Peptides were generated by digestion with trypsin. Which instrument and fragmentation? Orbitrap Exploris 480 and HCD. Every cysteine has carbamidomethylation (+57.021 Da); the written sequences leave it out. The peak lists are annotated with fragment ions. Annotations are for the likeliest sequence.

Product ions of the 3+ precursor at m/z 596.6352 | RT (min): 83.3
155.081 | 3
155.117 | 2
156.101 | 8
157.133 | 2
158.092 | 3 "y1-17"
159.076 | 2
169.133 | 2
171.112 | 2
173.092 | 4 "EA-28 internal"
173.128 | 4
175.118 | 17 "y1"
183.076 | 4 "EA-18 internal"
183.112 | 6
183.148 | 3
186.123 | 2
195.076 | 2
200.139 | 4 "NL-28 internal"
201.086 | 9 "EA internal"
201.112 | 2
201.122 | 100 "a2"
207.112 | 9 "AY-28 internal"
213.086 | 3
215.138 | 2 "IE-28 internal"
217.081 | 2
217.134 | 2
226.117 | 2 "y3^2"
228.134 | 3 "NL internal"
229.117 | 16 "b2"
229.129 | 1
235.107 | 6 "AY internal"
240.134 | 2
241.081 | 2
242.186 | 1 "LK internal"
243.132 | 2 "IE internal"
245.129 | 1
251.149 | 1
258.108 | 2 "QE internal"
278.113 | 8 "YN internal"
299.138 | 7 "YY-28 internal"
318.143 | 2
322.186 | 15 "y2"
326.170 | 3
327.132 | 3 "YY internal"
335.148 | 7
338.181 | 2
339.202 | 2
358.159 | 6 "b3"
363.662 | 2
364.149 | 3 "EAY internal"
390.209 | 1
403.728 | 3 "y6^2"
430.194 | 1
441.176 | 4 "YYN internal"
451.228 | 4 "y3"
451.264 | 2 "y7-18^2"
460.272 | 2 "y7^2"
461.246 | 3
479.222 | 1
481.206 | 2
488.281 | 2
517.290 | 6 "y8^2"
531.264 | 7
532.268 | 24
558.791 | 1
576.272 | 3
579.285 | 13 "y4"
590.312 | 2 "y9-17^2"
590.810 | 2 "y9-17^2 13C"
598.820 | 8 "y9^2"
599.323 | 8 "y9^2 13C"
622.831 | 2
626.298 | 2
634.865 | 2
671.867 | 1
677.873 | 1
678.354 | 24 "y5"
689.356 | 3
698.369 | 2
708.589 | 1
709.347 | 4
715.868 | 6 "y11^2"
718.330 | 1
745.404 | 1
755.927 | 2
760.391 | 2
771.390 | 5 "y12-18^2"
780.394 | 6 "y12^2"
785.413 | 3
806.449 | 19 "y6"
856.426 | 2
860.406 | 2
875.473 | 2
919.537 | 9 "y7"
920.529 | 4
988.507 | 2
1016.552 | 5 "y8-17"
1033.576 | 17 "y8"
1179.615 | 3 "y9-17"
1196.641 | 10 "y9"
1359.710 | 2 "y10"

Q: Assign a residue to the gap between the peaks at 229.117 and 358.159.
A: Here the gap is 129.042, a match for glutamate (E) with its residue mass of 129.043.

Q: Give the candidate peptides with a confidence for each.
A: DIEAYYNLKVQEFR
Confidence in the match: confident, 99%